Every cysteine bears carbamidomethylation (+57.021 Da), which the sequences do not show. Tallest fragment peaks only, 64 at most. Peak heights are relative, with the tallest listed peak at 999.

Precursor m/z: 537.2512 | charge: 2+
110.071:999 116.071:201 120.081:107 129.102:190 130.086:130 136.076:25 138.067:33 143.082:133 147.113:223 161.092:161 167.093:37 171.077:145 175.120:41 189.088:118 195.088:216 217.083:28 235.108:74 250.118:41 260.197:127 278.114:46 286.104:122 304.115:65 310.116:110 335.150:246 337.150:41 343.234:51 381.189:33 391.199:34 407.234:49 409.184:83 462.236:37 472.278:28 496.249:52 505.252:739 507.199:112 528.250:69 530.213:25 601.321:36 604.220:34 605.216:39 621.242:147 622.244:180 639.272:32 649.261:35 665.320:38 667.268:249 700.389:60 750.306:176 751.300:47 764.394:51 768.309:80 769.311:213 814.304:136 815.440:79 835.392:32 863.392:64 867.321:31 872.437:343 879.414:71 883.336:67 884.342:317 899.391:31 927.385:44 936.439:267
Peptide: HGDVEEM[+15.9949]LK
Est. probability: 0.99
Runners-up: none found
Modifications: oxidation on M7
Calculated mass: 1072.4859 Da
Matched intensity: 60%
Organism: Danio rerio
Observed mass: 1072.488 Da
Residues the ladder does not order: none
Matched peaks:
110.071 999 imm(H)
116.071 201 unassigned
120.081 107 unassigned
129.102 190 y1-H2O
130.086 130 y1-NH3
136.076 25 unassigned
138.067 33 unassigned
143.082 133 unassigned
147.113 223 y1
161.092 161 unassigned
167.093 37 a2
171.077 145 unassigned
175.120 41 unassigned
189.088 118 unassigned
195.088 216 b2
217.083 28 unassigned
235.108 74 unassigned
250.118 41 unassigned
260.197 127 y2
278.114 46 unassigned
286.104 122 unassigned
304.115 65 unassigned
310.116 110 b3
335.150 246 unassigned
337.150 41 unassigned
343.234 51 y3-CH4SO
381.189 33 a4
391.199 34 unassigned
407.234 49 y3
409.184 83 b4
462.236 37 unassigned
472.278 28 y4-CH4SO
496.249 52 unassigned
505.252 739 precursor-CH4SO^2
507.199 112 unassigned
528.250 69 precursor-H2O^2
530.213 25 unassigned
601.321 36 y5-CH4SO
604.220 34 unassigned
605.216 39 unassigned
621.242 147 unassigned
622.244 180 unassigned
639.272 32 a6
649.261 35 b6-H2O
665.320 38 y5
667.268 249 b6
700.389 60 y6-CH4SO
750.306 176 b7-CH4SO
751.300 47 unassigned
764.394 51 y6
768.309 80 unassigned
769.311 213 unassigned
814.304 136 b7
815.440 79 unassigned
835.392 32 unassigned
863.392 64 b8-CH4SO
867.321 31 unassigned
872.437 343 y8-CH4SO
879.414 71 y7
883.336 67 unassigned
884.342 317 unassigned
899.391 31 a8
927.385 44 b8
936.439 267 y8

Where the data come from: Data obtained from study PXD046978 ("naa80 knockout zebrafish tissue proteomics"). Species of origin: Danio rerio. Sample details: material: gut; genotype: wild type. Enzymatic digestion was performed using trypsin. The measurements used Orbitrap Exploris 480 as the mass spectrometer and HCD for fragmentation.